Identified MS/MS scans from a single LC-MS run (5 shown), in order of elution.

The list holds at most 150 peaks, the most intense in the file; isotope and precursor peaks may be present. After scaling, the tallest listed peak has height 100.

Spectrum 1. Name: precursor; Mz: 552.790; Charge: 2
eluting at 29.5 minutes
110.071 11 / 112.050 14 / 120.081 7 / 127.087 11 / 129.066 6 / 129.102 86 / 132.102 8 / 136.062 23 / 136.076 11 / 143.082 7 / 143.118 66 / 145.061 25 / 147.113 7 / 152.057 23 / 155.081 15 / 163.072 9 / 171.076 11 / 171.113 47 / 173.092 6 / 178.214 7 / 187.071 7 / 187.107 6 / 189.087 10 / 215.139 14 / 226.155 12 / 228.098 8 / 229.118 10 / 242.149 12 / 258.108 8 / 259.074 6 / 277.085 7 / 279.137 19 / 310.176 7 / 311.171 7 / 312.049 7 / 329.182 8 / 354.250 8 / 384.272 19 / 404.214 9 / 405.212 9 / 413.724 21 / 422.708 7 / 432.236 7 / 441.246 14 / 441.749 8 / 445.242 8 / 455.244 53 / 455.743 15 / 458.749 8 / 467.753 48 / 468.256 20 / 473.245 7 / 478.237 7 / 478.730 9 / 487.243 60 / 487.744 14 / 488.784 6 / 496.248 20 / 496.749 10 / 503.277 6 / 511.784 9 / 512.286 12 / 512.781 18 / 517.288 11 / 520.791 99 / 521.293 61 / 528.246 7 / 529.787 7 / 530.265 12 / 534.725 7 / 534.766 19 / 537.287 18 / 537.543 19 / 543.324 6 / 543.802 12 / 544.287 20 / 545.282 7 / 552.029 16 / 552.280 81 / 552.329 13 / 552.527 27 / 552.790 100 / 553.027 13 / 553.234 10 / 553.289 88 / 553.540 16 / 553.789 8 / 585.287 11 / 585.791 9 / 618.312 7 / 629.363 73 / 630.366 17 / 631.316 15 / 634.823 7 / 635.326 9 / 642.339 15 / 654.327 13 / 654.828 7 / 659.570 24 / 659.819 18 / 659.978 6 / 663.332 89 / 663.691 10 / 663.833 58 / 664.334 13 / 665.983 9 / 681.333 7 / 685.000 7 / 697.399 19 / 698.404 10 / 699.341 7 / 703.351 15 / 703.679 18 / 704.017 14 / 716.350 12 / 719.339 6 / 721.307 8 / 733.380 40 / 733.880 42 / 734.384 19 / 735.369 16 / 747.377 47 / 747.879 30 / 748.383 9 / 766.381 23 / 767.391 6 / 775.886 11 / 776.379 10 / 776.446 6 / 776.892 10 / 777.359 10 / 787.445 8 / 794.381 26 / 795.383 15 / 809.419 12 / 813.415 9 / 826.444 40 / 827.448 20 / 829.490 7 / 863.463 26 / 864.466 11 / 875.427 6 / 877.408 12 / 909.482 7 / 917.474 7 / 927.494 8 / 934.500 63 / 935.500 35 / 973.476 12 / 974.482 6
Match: KVRPSEEM[Oxidation]L (0.90)
Formula: C46H81N13O16S
Observed mass: 1103.565 Da
Peak annotations: [(552.790, "prec 2+"), (520.791, "prec-CH4SO 2+"), (553.289, "prec 2+ M+1"), (521.293, "prec-CH4SO 2+ M+1"), (487.243, "b8 2+"), (826.444, "b7"), (413.724, "b7 2+"), (827.448, "b7 M+1"), (384.272, "b3"), (697.399, "b6"), (279.137, "y2"), (215.139, "y2-CH4SO"), (487.744, "b8 2+ M+1"), (877.408, "y7"), (809.419, "b7-NH3"), (973.476, "b8"), (698.404, "b6 M+1"), (813.415, "y7-CH4SO"), (478.730, "b8-NH3 2+"), (132.102, "y1"), (553.789, "prec 2+ M+2"), (721.307, "y6"), (909.482, "b8-CH4SO"), (478.237, "b8-H2O 2+"), (974.482, "b8 M+1")]

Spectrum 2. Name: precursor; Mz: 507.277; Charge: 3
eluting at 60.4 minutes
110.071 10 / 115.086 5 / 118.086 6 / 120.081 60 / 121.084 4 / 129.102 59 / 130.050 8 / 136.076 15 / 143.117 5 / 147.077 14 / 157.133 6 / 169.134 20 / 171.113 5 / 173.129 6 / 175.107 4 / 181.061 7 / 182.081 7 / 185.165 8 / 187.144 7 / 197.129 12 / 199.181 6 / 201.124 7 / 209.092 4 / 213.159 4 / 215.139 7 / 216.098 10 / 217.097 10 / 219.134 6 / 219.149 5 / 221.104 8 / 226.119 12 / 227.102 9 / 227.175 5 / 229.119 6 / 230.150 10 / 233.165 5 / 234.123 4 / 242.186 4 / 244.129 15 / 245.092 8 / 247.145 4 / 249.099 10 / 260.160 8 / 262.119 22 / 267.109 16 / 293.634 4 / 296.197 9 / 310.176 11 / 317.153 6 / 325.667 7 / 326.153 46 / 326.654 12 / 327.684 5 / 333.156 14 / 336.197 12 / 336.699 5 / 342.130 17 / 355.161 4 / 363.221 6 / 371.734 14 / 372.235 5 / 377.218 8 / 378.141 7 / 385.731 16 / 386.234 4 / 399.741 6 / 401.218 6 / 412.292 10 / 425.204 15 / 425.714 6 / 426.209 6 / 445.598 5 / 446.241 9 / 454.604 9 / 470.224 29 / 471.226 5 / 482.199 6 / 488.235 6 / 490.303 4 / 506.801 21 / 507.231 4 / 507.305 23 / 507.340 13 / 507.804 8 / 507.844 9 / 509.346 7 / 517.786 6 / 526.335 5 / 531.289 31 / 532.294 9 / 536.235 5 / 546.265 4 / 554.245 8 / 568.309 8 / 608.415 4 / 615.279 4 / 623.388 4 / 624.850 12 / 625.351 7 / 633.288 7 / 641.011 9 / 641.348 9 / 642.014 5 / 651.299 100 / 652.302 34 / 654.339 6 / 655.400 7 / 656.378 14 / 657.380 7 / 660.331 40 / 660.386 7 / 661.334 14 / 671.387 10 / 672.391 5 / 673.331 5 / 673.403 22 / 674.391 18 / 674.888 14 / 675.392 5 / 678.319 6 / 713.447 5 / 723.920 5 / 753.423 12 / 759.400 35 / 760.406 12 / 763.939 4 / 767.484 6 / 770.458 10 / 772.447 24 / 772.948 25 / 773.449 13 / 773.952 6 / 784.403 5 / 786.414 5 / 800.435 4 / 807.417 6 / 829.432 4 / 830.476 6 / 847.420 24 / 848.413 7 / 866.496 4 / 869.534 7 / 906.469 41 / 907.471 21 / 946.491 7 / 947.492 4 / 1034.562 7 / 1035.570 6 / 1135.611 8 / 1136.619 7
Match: FNALKVPVPEDKY (0.99)
Formula: C72H110N16O20
Observed mass: 1518.809 Da
Peak annotations: [(651.299, "y5"), (120.081, "imm(F)"), (326.153, "y5 2+"), (652.302, "y5 M+1"), (470.224, "int(PEDK)"), (847.420, "y7"), (673.403, "b6"), (262.119, "b2"), (342.130, "int(PED)"), (385.731, "b7 2+"), (425.204, "y3"), (136.076, "imm(Y)"), (333.156, "b3"), (656.378, "b6-NH3"), (147.077, "y2-NH3 2+"), (326.654, "y5 2+ M+1"), (753.423, "b7-NH3"), (310.176, "y2"), (412.292, "int(ALKV)"), (770.458, "b7"), (296.197, "int(VPV)"), (446.241, "b4"), (377.218, "b7-NH3 2+"), (245.092, "b2-NH3"), (554.245, "y4"), (946.491, "y8"), (633.288, "y5-H2O"), (657.380, "b6-NH3 M+1"), (182.081, "y1"), (426.209, "y3 M+1"), (471.226, "int(PEDK) M+1"), (536.235, "y4-H2O"), (234.123, "a2"), (121.084, "imm(F) M+1"), (947.492, "y8 M+1"), (386.234, "b7 2+ M+1")]

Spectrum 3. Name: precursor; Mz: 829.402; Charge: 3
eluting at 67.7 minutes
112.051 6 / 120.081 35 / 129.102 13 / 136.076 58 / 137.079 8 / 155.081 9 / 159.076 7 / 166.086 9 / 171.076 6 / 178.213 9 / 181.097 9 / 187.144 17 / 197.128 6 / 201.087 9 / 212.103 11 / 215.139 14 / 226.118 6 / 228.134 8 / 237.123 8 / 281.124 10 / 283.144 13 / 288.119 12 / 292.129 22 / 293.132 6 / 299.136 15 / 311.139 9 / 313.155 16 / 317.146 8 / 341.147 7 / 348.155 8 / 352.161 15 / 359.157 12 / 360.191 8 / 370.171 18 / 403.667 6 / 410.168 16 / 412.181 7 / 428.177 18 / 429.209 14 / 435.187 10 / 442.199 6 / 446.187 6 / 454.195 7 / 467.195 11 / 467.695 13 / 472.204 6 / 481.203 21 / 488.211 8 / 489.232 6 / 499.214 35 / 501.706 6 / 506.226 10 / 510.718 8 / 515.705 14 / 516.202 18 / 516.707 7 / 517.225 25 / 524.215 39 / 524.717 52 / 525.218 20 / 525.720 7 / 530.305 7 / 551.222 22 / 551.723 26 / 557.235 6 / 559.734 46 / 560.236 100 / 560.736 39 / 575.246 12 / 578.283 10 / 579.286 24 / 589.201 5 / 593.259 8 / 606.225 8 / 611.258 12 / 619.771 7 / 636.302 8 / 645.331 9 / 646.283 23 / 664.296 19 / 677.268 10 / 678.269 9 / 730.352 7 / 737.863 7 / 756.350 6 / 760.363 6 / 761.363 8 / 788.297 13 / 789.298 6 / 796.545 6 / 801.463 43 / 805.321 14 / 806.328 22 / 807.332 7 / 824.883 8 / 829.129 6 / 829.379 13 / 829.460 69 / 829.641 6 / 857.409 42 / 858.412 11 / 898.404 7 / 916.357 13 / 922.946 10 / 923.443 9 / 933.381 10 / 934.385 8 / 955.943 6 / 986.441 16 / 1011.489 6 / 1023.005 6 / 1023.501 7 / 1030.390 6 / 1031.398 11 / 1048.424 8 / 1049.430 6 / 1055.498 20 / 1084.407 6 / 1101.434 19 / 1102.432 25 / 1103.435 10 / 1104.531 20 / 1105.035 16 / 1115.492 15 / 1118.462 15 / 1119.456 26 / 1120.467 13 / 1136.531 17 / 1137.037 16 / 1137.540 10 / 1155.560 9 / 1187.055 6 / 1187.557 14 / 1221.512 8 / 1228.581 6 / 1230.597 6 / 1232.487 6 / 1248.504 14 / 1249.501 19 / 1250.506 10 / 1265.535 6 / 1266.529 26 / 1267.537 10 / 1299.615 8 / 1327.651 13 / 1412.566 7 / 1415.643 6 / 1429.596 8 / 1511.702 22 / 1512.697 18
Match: ITYSLLM[Oxidation]HPDALEEPDDQNRI (0.99)
Formula: C107H168N28O38S
Observed mass: 2485.184 Da
Peak annotations: [(136.076, "imm(Y)"), (857.409, "y7"), (1511.702, "y13"), (1104.531, "y19-CH4SO 2+"), (1512.697, "y13 M+1"), (1136.531, "y19 2+"), (187.144, "a2"), (1105.035, "y19-CH4SO 2+ M+1"), (1137.037, "y19 2+ M+1"), (1115.492, "y9"), (215.139, "b2"), (1187.557, "y20 2+ M+1"), (429.209, "y7 2+"), (858.412, "y7 M+1"), (1137.540, "y19 2+ M+2"), (645.331, "y5"), (824.883, "y14 2+"), (360.191, "b3-H2O"), (1299.615, "y11"), (137.079, "imm(Y) M+1"), (530.305, "y4"), (898.404, "y15 2+"), (1187.055, "y20 2+"), (760.363, "y6"), (756.350, "y13 2+"), (1228.581, "y10"), (1011.489, "y17 2+"), (197.128, "b2-H2O")]

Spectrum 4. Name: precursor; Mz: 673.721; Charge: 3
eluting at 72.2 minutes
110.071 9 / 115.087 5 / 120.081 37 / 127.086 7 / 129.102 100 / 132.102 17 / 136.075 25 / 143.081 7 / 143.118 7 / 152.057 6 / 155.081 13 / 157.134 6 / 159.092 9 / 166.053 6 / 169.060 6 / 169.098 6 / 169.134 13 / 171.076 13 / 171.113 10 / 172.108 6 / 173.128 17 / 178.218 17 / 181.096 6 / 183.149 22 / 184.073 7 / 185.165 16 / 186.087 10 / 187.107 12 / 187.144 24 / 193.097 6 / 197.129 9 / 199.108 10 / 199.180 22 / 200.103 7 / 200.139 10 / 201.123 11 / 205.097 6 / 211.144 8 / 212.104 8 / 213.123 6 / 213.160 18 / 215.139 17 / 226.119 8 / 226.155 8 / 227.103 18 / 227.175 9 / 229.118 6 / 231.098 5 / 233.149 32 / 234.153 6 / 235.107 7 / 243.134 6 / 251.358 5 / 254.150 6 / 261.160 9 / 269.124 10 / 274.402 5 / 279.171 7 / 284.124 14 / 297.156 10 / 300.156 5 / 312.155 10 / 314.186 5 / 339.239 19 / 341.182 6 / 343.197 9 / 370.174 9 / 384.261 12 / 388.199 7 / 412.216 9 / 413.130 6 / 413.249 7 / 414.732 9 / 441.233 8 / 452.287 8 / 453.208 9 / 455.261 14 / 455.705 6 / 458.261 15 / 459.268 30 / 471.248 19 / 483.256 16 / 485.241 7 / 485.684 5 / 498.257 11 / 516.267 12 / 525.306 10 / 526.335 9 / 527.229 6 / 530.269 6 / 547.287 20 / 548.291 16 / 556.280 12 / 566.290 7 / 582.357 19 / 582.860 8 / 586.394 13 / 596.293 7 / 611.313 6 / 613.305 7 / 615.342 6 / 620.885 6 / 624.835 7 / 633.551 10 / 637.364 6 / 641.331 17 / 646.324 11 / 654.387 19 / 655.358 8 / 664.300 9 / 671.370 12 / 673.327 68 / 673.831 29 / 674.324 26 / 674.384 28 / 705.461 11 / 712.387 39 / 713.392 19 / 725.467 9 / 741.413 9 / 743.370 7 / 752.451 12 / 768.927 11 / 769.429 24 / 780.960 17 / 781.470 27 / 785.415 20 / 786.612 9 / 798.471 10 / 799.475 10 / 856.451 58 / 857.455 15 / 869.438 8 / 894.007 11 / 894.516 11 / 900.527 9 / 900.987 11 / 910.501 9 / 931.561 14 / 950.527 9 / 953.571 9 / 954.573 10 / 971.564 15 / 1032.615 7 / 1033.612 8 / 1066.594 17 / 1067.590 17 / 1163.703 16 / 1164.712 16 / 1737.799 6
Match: GQKVLDSGAPIKIPVGPETL (0.99)
Formula: C91H155N23O28
Observed mass: 2018.141 Da
Peak annotations: [(856.451, "b9"), (712.387, "y7"), (233.149, "y2"), (785.415, "b8"), (713.392, "y7 M+1"), (339.239, "int(PIK)"), (582.357, "y11 2+"), (654.387, "b13 2+"), (780.960, "b16 2+"), (215.139, "y2-H2O"), (1067.590, "b11 M+1"), (132.102, "y1"), (1066.594, "b11"), (1163.703, "y11"), (1164.712, "y11 M+1"), (857.455, "b9 M+1"), (284.124, "int(GPE)"), (516.267, "y5"), (752.451, "b15 2+"), (498.257, "y5-H2O"), (894.007, "b18 2+"), (894.516, "b18 2+ M+1"), (186.087, "b2"), (297.156, "b3-NH3"), (954.573, "y9 M+1"), (953.571, "y9"), (526.335, "b5"), (441.233, "y4-H2O"), (226.119, "int(GAP)"), (582.860, "y11 2+ M+1"), (413.249, "b4"), (169.060, "b2-NH3"), (234.153, "y2 M+1"), (254.150, "int(PVG)"), (314.186, "b3")]

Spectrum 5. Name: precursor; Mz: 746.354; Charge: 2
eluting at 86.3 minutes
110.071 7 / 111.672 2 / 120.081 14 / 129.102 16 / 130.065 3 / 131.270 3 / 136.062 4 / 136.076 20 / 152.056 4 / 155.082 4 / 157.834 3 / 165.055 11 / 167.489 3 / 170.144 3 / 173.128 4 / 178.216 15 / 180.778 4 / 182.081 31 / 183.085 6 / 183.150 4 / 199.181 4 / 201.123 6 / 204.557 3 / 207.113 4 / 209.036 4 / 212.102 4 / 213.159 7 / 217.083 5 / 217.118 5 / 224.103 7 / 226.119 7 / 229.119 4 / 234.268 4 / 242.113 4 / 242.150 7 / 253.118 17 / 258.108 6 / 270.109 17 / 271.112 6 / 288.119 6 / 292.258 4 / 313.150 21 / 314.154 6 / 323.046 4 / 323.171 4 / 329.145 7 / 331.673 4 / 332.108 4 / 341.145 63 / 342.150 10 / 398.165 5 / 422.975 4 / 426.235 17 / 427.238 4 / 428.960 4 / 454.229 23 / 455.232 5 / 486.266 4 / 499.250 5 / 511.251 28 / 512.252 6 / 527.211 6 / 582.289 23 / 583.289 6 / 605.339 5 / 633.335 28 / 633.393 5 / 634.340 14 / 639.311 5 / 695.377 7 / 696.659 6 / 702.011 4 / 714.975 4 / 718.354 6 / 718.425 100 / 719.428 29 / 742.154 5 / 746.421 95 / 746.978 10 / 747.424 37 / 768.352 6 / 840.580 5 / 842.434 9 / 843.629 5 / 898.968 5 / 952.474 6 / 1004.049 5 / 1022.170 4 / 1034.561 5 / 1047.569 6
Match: [Gln->pyro-Glu]-QSAAIGALQEASEAY (0.99)
Formula: C64H98N16O25
Observed mass: 1490.693 Da
Peak annotations: [(341.145, "b4"), (182.081, "y1"), (511.251, "b6"), (454.229, "b5"), (582.289, "b7"), (313.150, "a4"), (136.076, "imm(Y)"), (270.109, "b3"), (426.235, "a5"), (253.118, "y2"), (342.150, "b4 M+1"), (695.377, "b8"), (329.145, "int(QEA)"), (242.150, "int(AIG)"), (583.289, "b7 M+1"), (314.154, "a4 M+1"), (512.252, "b6 M+1"), (288.119, "int(EAS)"), (952.474, "b10"), (183.085, "y1 M+1"), (271.112, "b3 M+1"), (455.232, "b5 M+1"), (427.238, "a5 M+1"), (242.113, "a3")]

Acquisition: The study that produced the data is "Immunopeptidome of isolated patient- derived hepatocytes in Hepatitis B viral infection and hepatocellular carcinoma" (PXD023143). Taxonomy: Homo sapiens. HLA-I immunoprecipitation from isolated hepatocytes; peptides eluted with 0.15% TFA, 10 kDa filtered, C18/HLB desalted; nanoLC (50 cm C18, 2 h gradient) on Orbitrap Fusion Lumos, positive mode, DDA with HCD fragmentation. Conditions of this sample: extract: HLA-I bound peptides (immunoprecipitation). No protease was added before measurement. Instrument: Orbitrap Fusion Lumos (fragmentation by HCD).